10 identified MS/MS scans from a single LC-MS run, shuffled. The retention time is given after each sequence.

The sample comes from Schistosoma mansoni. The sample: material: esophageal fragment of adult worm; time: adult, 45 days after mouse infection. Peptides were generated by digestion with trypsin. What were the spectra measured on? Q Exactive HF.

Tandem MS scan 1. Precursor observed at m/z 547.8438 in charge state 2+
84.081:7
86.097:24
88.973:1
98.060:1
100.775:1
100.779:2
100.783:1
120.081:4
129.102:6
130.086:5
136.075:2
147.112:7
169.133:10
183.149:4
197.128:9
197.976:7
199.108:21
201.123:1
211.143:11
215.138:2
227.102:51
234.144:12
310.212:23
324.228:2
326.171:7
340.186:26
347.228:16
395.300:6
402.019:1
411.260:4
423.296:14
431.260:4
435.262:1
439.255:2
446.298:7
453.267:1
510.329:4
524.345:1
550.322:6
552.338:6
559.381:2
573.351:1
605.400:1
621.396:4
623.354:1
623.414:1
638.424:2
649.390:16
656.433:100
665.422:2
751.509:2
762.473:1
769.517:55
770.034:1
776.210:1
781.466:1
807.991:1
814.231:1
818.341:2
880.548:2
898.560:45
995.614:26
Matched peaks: 147.112 [y1], 234.144 [y2], 347.228 [y3], 446.298 [y4], 559.381 [y5], 656.433 [y6], 769.517 [y7], 898.560 [y8], 995.614 [y9], 197.128 [b2], 326.171 [b3], 439.255 [b4], 649.390 [b6], 129.102 [y1-H2O], 130.086 [y1-NH3], 638.424 [y6-H2O], 751.509 [y7-H2O], 880.548 [y8-H2O], 169.133 [a2], 411.260 [a4], 621.396 [a6], 183.149 [internal LP-CO], 199.108 [internal PE-CO], 201.123 [internal LS], 211.143 [internal LP], 227.102 [internal PE], 310.212 [internal PLV], 324.228 [internal LPL], 340.186 [internal PEL], 423.296 [internal LPLV], 453.267 [internal ELPL], 510.329 [internal PLVLS], 550.322 [internal PELPL], 84.081 [Imm-K-NH3], 86.097 [Imm-L/I]
Candidate: VPELPLVLSK
How sure: near certain, 99%
tR = 60.1 min

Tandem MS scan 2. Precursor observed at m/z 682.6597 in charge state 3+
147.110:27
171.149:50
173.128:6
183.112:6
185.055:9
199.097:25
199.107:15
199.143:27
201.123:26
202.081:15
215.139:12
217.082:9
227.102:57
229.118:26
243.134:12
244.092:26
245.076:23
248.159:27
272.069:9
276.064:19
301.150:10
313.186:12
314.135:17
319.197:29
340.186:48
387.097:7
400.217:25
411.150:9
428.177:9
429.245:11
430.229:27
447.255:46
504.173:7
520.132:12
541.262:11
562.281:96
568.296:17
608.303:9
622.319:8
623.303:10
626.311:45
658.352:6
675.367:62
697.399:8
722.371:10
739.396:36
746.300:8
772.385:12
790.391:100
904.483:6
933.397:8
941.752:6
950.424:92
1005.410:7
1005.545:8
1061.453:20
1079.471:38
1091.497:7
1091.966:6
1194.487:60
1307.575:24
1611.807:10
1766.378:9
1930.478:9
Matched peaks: 147.110 [y1], 248.159 [y2], 319.197 [y3], 447.255 [y4], 562.281 [y5], 675.367 [y6], 790.391 [y7], 950.424 [y8], 1079.471 [y9], 1194.487 [y10], 1307.575 [y11], 199.143 [b2], 313.186 [b3], 400.217 [b4], 626.311 [b6], 739.396 [b7], 429.245 [y4-H2O], 430.229 [y4-NH3], 772.385 [y7-H2O], 933.397 [y8-NH3], 1061.453 [y9-H2O], 608.303 [b6-H2O], 722.371 [b7-NH3], 171.149 [a2], 199.107 [internal PE-CO], 201.123 [internal LD-CO], 202.081 [internal NS], 215.139 [internal EI-CO], 217.082 [internal DE-CO], 227.102 [internal PE], 229.118 [internal LD], 243.134 [internal EI], 244.092 [internal DQ], 245.076 [internal DE], 276.064 [internal C[+57.0215]D], 301.150 [internal VNS], 314.135 [internal SPE], 340.186 [internal PEI], 428.177 [internal NSPE], 504.173 [internal C[+57.0215]DID], 520.132 [internal DEC[+57.0215]D], 568.296 [internal PEILD]
Candidate: VVNSPEILDEC[+57.0215]DIDQATK
How sure: near certain, 99%
tR = 53.5 min

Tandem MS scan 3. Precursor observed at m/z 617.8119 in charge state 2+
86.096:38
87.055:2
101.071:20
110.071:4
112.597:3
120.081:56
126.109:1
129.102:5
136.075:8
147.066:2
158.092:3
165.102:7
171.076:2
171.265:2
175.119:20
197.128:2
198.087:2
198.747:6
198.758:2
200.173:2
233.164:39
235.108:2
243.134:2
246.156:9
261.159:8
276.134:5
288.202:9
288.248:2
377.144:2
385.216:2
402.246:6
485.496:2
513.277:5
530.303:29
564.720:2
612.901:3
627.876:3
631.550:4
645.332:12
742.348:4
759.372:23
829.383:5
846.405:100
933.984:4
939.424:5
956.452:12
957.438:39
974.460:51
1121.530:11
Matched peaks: 175.119 [y1], 288.202 [y2], 402.246 [y3], 530.303 [y4], 645.332 [y5], 759.372 [y6], 846.405 [y7], 974.460 [y8], 1121.530 [y9], 261.159 [b2], 158.092 [y1-NH3], 385.216 [y3-NH3], 513.277 [y4-NH3], 742.348 [y6-NH3], 829.383 [y7-NH3], 956.452 [y8-H2O], 957.438 [y8-NH3], 233.164 [a2], 276.134 [internal FQ], 86.096 [Imm-L/I], 87.055 [Imm-N], 101.071 [Imm-Q], 120.081 [Imm-F]
Candidate: LFQSNDQNLR
How sure: near certain, 99%
tR = 34.2 min

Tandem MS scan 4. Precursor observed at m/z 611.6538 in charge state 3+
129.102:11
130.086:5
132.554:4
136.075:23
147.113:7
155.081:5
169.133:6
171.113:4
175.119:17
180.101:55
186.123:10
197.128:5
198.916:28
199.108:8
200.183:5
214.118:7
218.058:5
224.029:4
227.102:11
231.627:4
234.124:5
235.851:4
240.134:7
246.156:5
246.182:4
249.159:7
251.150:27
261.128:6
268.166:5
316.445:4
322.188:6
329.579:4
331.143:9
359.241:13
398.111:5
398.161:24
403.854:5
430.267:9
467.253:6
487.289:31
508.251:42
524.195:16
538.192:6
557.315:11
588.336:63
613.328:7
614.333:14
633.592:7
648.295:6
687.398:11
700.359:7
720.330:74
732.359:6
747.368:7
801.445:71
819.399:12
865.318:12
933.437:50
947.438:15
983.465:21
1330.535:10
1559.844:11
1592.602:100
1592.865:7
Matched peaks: 147.113 [y1], 246.182 [y2], 430.267 [y4], 487.289 [y5], 588.336 [y6], 687.398 [y7], 801.445 [y8], 557.315 [y11^2], 251.150 [b2], 322.188 [b3], 508.251 [b5], 720.330 [b7], 819.399 [b8], 933.437 [b9], 129.102 [y1-H2O], 130.086 [y1-NH3], 155.081 [internal GP], 186.123 [internal VN-CO], 214.118 [internal VN]
Candidate: LHADAPDVNVNVTGPSVK
How sure: near certain, 99%
tR = 42.8 min

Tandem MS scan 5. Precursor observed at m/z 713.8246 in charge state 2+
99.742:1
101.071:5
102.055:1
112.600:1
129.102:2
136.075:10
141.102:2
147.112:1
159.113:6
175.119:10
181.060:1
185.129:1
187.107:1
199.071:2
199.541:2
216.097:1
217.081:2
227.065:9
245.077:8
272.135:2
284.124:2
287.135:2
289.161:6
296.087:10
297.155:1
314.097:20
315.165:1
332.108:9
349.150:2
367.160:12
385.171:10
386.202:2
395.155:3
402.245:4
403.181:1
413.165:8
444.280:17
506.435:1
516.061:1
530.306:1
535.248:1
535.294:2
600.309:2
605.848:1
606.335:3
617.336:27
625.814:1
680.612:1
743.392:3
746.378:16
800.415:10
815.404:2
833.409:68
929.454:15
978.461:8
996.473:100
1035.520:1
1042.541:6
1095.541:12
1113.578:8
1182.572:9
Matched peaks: 175.119 [y1], 289.161 [y2], 402.245 [y3], 530.306 [y4], 617.336 [y5], 746.378 [y6], 833.409 [y7], 996.473 [y8], 1095.541 [y9], 1182.572 [y10], 245.077 [b2], 332.108 [b3], 272.135 [y2-NH3], 600.309 [y5-NH3], 815.404 [y7-H2O], 978.461 [y8-H2O], 227.065 [b2-H2O], 314.097 [b3-H2O], 413.165 [b4-H2O], 102.055 [a1], 217.081 [a2], 216.097 [internal SQ], 101.071 [Imm-Q], 136.075 [Imm-Y]
Candidate: EDSVYSESQINR
How sure: near certain, 99%
Apparently also in the isolation window: VSQAIEGHAAAFAR (2+), giving 187.107 [b2], 315.165 [b3], 386.202 [b4], 606.335 [y6], 743.392 [y7], 800.415 [y8], 929.454 [y9], 1035.520 [b11], 1042.541 [y10], 1113.578 [y11]
tR = 33.7 min

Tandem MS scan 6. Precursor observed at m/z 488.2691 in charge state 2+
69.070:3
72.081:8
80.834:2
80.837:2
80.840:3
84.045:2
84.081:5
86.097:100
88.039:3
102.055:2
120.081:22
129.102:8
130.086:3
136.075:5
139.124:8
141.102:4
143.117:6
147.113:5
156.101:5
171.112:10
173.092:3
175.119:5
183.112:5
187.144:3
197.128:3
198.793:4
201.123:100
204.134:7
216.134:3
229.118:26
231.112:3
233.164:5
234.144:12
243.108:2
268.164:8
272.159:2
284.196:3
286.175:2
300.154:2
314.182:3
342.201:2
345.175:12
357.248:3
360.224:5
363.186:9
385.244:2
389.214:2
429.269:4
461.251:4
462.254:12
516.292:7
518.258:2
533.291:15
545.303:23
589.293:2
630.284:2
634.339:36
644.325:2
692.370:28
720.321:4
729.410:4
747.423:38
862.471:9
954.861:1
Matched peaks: 147.113 [y1], 234.144 [y2], 363.186 [y3], 462.254 [y4], 533.291 [y5], 634.339 [y6], 747.423 [y7], 229.118 [b2], 342.201 [b3], 129.102 [y1-H2O], 130.086 [y1-NH3], 216.134 [y2-H2O], 345.175 [y3-H2O], 729.410 [y7-H2O], 88.039 [a1], 201.123 [a2], 143.117 [internal AV-CO], 171.112 [internal AV], 173.092 [internal TA], 268.164 [internal LTA-H2O], 272.159 [internal TAV], 286.175 [internal LTA], 300.154 [internal AVE], 385.244 [internal LTAV], 72.081 [Imm-V], 84.045 [Imm-E-H2O], 84.081 [Imm-K-NH3], 86.097 [Imm-L/I], 102.055 [Imm-E]
Candidate: DILTAVESK
How sure: near certain, 99%
tR = 50.4 min

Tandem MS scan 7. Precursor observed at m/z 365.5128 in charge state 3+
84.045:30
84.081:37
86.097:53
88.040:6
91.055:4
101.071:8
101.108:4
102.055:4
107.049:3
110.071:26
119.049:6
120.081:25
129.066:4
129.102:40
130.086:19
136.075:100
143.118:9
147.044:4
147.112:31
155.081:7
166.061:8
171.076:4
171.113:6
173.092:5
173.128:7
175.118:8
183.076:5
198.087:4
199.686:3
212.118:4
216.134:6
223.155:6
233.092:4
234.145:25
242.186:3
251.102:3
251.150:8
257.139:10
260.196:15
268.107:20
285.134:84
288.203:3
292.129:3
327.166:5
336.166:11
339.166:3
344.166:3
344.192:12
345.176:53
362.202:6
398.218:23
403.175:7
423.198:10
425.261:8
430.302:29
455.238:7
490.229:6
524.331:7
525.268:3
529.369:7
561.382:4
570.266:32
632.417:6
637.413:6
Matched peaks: 147.112 [y1], 234.145 [y2], 362.202 [y3], 525.268 [y4], 285.134 [b2], 398.218 [b3], 455.238 [b4], 570.266 [b5], 129.102 [y1-H2O], 130.086 [y1-NH3], 216.134 [y2-H2O], 344.192 [y3-H2O], 345.176 [y3-NH3], 173.092 [y3-NH3^2], 257.139 [a2], 143.118 [internal IG-CO], 171.113 [internal IG], 223.155 [internal HI-CO], 251.150 [internal HI], 292.129 [internal YQ], 423.198 [internal HIGD], 84.045 [Imm-Q-NH3], 84.081 [Imm-K-NH3], 86.097 [Imm-L/I], 88.040 [Imm-D], 101.071 [Imm-Q], 101.108 [Imm-K], 110.071 [Imm-H], 120.081 [Imm-F], 136.075 [Imm-Y]
Candidate: FHIGDYQSK
How sure: near certain, 99%
tR = 33.8 min

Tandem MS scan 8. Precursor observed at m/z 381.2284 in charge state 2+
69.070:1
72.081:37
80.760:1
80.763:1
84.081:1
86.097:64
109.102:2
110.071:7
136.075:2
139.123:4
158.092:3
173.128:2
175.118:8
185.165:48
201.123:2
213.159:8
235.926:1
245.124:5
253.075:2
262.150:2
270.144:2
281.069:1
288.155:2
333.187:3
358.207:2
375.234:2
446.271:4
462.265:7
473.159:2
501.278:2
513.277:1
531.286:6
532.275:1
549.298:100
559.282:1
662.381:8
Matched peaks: 175.118 [y1], 262.150 [y2], 375.234 [y3], 462.265 [y4], 549.298 [y5], 662.381 [y6], 213.159 [b2], 158.092 [y1-NH3], 245.124 [y2-NH3], 358.207 [y3-NH3], 531.286 [y5-H2O], 532.275 [y5-NH3], 185.165 [a2], 173.128 [internal IS-CO], 201.123 [internal IS], 270.144 [internal ISS-H2O], 288.155 [internal ISS], 72.081 [Imm-V], 86.097 [Imm-L/I]
Candidate: VISSLSR
How sure: near certain, 98%
tR = 25.8 min

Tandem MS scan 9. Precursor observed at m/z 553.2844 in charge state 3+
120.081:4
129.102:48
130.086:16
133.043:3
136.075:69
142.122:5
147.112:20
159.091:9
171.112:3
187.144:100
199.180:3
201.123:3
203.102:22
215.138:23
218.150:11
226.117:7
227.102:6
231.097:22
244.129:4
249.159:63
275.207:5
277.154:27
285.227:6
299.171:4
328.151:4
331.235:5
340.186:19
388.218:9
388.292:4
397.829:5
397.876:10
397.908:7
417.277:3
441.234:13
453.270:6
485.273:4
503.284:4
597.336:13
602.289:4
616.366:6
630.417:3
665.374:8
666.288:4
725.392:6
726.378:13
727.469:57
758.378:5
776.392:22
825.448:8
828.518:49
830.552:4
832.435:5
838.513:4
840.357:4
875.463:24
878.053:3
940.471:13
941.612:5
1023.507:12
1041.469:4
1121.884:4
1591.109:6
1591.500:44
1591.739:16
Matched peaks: 147.112 [y1], 218.150 [y2], 331.235 [y3], 597.336 [y5], 299.171 [y5^2], 726.378 [y6], 825.448 [y7], 940.471 [y8], 215.138 [b2], 129.102 [y1-H2O], 130.086 [y1-NH3], 201.123 [y2-NH3], 1023.507 [y9-CH4SO], 187.144 [a2]
Candidate: TILDKM[+15.9949]DVEHEIAK
How sure: near certain, 99%
Apparently also in the isolation window: YLTPEIIKK (2+), giving 275.207 [y2], 277.154 [b2], 388.292 [y3], 630.417 [y5], 727.469 [y6], 828.518 [y7]
tR = 37.9 min

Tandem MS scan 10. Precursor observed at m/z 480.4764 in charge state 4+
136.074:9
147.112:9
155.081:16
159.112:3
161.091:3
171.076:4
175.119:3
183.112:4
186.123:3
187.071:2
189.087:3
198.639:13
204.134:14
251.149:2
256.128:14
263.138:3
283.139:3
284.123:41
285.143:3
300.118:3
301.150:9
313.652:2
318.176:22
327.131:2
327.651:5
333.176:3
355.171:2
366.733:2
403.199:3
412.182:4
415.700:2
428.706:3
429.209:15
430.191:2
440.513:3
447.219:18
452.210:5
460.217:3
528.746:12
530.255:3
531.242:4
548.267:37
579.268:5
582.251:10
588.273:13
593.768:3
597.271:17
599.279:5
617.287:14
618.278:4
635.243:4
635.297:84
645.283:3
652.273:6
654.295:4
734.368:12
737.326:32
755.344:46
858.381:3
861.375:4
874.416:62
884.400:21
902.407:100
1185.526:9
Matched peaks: 147.112 [y1], 204.134 [y2], 318.176 [y3], 447.219 [y4], 548.267 [y5], 635.297 [y6], 734.368 [y7], 460.217 [b4], 597.271 [b5], 654.295 [b6], 327.651 [b6^2], 755.344 [b7], 902.407 [b8], 528.746 [b10^2], 1185.526 [b11], 858.381 [b16^2], 186.123 [y2-H2O], 301.150 [y3-NH3], 429.209 [y4-H2O], 430.191 [y4-NH3], 530.255 [y5-H2O], 531.242 [y5-NH3], 617.287 [y6-H2O], 618.278 [y6-NH3], 452.210 [y9-NH3^2], 579.268 [b5-H2O], 737.326 [b7-H2O], 884.400 [b8-H2O], 874.416 [a8], 155.081 [internal PG], 161.091 [internal ST-CO], 171.076 [internal ST-H2O], 187.071 [internal GE], 189.087 [internal ST], 284.123 [internal PGE], 403.199 [internal GTFP]
Candidate: RDSTHGTFPGEVSTENGK
How sure: near certain, 99%
tR = 27.0 min